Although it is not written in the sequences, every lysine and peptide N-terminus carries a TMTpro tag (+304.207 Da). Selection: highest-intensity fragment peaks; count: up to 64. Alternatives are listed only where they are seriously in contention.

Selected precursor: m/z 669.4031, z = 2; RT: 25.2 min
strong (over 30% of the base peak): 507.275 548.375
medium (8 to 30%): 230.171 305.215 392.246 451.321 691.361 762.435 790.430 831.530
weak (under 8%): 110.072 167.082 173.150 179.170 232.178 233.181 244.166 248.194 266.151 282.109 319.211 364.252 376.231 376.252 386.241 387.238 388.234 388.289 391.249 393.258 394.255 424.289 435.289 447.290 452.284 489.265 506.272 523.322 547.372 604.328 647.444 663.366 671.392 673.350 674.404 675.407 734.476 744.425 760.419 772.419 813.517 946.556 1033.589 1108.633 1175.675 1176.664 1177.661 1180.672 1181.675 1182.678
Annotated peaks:
451.321  y1
548.375  y2
647.444  y3
734.476  y4
831.530  y5
946.556  y6
392.246  b1
507.275  b2
604.328  b3
691.361  b4
790.430  b5
813.517  y5-H2O
489.265  b2-H2O
673.350  b4-H2O
772.419  b5-H2O
364.252  a1
663.366  a4
762.435  a5
305.215  tag ion
Likeliest peptide: SDPSVPK, 99%
Elemental formula: C47[13C]14H102N10[15N]4O18 | Theoretical neutral mass: 1336.7848 Da | Precursor error: +5.1 ppm | Matched intensity: 73% | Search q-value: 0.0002 | Protein: 5-aminolevulinate synthase, non-specific, mitochondrial (Alas1, Q8VC19) | Organism: Mus musculus | Order not shown by the fragments: none

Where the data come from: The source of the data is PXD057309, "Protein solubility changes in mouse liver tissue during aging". Species: Mus musculus. Sample conditions: run type: fraction series; material: liver; fraction: 31. The protease here was trypsin. Acquisition: HCD on Orbitrap Exploris 480.